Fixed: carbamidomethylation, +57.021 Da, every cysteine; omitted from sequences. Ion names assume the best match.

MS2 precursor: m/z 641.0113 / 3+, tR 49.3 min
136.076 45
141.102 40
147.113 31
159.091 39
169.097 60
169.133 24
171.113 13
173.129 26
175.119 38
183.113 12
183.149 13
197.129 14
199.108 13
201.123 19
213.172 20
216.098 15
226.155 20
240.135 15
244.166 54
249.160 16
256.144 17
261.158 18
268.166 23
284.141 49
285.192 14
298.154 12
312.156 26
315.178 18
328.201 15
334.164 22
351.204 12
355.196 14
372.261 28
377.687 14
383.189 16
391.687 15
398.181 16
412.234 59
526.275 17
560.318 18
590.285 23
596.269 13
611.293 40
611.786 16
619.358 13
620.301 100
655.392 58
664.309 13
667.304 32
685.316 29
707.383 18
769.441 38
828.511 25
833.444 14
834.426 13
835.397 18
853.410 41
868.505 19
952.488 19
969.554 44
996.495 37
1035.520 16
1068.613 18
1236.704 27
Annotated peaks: {"y1": 147.113, "y2": 244.166, "y3": 372.261, "y5": 655.392, "y5^2": 328.201, "y6": 769.441, "y7": 868.505, "y8": 969.554, "y9": 1068.613, "y11": 1236.704, "b2": 169.097, "b3": 268.166, "b4": 383.189, "b8": 685.316, "b10": 853.410, "y2-H2O": 226.155, "b8-H2O": 667.304, "b10-H2O": 835.397, "b12-H2O": 1035.520, "a2": 141.102, "a4": 355.196, "int PV-CO": 169.133, "int AV": 171.113, "int VT-CO": 173.129, "int VT-H2O": 183.113, "int PV": 197.129, "int VT": 201.123, "int SAG": 216.098, "int PW-CO": 256.144, "int PW": 284.141, "int PVD": 312.156, "int NPW": 398.181, "int PWK": 412.234, "int NPWK": 526.275, "imm. W": 159.091}
Possible sequences:
1. APVDSAGSPAVTVNPWKPK (very high)
Mass error: +0.8 ppm; Intensity explained: 60%; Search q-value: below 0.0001; Species: Dreissena polymorpha; Precursor neutral mass: 1920.012 Da; Order taken from the database: A1-P2, S5-S8, P9-A10, P15-W16

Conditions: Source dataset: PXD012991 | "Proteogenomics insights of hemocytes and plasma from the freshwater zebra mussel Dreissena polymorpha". In terms of species, the sample is from Dreissena polymorpha. The sample was digested using trypsin. Data were collected on Q Exactive.